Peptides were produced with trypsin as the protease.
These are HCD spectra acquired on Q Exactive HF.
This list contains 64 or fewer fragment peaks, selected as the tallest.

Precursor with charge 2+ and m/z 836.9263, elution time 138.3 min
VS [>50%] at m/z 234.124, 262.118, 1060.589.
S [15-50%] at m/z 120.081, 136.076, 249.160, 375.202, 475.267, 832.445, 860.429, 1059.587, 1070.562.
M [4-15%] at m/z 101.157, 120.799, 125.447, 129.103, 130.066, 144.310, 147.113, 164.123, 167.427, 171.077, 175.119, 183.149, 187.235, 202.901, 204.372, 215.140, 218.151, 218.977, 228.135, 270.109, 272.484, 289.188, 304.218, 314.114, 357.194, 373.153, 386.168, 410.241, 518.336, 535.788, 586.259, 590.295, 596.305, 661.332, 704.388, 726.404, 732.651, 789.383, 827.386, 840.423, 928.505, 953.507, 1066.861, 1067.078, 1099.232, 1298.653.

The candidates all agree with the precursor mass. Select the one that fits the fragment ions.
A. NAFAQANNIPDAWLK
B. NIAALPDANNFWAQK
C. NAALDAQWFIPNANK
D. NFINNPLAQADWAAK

Answer: D
Matched b and y ions per candidate: 3 for A, 2 for B, 1 for C and 13 for D.

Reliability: 99%
Interpreted peaks: Imm-F (120.081); y1-H2O (129.103); y1 (147.113); y2 (218.151); int(IN) (228.135); a2 (234.124); b2 (262.118); y3 (289.188); b3-H2O (357.194); int(ADW) (373.153); b3 (375.202); int(AQAD) (386.168); int(PLAQ) (410.241); y4 (475.267); y10++ (535.788); b5-NH3 (586.259); y5 (590.295); int(PLAQAD) (596.305); y6 (661.332); y7 (789.383); y8 (860.429); y10 (1070.562); y12 (1298.653)